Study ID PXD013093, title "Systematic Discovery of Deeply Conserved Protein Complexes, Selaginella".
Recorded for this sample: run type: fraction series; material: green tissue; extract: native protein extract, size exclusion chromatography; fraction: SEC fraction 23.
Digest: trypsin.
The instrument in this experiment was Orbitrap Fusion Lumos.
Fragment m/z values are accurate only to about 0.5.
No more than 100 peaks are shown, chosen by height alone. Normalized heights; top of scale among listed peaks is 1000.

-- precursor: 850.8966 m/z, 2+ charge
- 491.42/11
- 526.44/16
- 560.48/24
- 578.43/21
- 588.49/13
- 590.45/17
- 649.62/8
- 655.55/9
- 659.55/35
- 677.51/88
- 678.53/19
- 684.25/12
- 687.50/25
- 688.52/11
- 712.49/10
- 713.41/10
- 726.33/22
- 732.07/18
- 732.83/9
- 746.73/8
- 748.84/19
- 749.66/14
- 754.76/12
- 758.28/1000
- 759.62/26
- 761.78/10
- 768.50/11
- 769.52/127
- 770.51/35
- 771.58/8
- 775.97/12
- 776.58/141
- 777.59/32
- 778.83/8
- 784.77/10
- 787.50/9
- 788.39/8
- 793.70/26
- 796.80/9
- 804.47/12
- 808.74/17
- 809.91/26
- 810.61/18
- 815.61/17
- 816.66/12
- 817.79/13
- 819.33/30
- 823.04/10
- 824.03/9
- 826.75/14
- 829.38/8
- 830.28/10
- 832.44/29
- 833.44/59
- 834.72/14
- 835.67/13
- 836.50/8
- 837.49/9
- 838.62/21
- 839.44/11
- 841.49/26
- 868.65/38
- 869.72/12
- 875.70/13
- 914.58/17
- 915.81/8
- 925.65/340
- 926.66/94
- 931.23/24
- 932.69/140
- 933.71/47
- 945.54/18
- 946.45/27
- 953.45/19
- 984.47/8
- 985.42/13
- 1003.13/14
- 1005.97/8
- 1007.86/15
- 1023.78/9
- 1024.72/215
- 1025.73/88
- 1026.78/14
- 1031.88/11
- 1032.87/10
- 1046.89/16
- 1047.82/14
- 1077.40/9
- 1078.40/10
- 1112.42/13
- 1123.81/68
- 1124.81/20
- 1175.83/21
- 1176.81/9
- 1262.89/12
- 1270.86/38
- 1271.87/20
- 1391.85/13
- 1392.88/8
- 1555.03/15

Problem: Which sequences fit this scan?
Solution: DAPM(ox)FVVGVNESEYK - almost certain, 99%

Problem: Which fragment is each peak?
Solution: 758.28: y13(2+), 925.65: y8, 1024.72: y9, 776.58: b7, 932.69: b9, 769.52: y6, 926.66: y8 iso1, 677.51: b6, 1025.73: y9 iso1, 1123.81: y10, 833.44: b8, 933.71: b9 iso1, 868.65: y7, 1270.86: y11, 770.51: y6 iso1, 659.55: b6-18, 777.59: b7 iso1, 793.70: y14(2+), 560.48: b5-18, 578.43: b5, 1175.83: b11, 1124.81: y10 iso1, 1271.87: y11 iso1, 678.53: b6 iso1, 869.72: y7 iso1, 1176.81: b11 iso1

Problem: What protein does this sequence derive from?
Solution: Glyceraldehyde-3-phosphate dehydrogenase (SELMODRAFT_169833, D8RB93), residues 133 to 147 (not unique: other genes encoding it, 1).

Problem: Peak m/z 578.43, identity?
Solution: The annotation at m/z 578.43 is b5, which stands for the first 5 residues (DAPMF), charge 1+.

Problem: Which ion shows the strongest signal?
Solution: The ion y13(2+) accounts for m/z 758.28: the last 13 residues (PMFVVGVNESEYK), charge 2+.

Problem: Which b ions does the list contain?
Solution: b5, b6, b7, b8, b9 and b11.